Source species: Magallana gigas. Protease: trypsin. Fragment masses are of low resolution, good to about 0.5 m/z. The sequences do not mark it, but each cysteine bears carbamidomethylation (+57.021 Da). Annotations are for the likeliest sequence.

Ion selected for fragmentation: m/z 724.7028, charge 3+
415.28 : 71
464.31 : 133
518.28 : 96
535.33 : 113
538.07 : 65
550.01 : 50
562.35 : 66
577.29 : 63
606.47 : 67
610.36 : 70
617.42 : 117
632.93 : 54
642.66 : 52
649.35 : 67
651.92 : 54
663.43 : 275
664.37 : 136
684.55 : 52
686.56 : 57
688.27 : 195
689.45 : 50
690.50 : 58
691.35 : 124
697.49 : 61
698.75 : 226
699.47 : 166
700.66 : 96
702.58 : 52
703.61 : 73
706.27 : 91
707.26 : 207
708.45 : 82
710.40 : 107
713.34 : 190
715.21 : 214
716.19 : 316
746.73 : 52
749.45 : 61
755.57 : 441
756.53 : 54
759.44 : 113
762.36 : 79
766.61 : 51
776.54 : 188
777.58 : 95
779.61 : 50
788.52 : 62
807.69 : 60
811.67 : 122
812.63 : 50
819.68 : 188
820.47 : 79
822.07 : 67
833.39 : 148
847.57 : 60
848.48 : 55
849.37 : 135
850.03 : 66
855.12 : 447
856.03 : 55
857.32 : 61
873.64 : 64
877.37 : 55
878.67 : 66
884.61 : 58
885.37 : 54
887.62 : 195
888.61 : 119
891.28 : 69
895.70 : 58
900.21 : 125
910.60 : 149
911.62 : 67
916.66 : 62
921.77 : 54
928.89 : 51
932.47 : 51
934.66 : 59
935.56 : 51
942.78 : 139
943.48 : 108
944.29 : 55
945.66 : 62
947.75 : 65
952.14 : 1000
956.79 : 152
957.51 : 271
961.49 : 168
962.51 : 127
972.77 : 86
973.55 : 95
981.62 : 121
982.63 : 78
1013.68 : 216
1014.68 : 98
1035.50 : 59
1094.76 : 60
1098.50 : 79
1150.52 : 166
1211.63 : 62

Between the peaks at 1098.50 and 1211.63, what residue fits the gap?
The two peaks differ by 113.13; this matches leucine or isoleucine (L/I), residue mass 113.08.

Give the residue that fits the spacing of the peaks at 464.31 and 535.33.
A difference of 71.02 is observed; it matches alanine (A), residue mass 71.04.

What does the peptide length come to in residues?
Number of residues: 20.

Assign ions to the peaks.
855.12 b16^2
755.57 b14^2
663.43 y6
698.75 b13^2
1013.68 b19^2
776.54 y7
819.68 b15^2
961.49 y9
956.79 y18^2
664.37 y6 isotope
849.37 y16^2
464.31 y4
962.51 y9 isotope
900.21 y17^2
535.33 y5
759.44 y7-NH3
943.48 y9-H2O
518.28 y5-NH3
1098.50 b10
562.35 b5
1211.63 b11
847.57 y8
944.29 y9-H2O isotope

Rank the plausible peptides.
IFITSGDSNYINAIQAPGYK
Reliability: very high, 99%

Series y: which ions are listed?
y4, y5, y6, y7, y8, y9, y16, y17 and y18.

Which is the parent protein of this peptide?
protein-tyrosine-phosphatase (A0A8W8I9F7), residues 1153 to 1172; number of other genes with the same peptide: 2.

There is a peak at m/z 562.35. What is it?
m/z 562.35 is labelled b5, which refers to the first 5 residues (IFITS), charge 1+.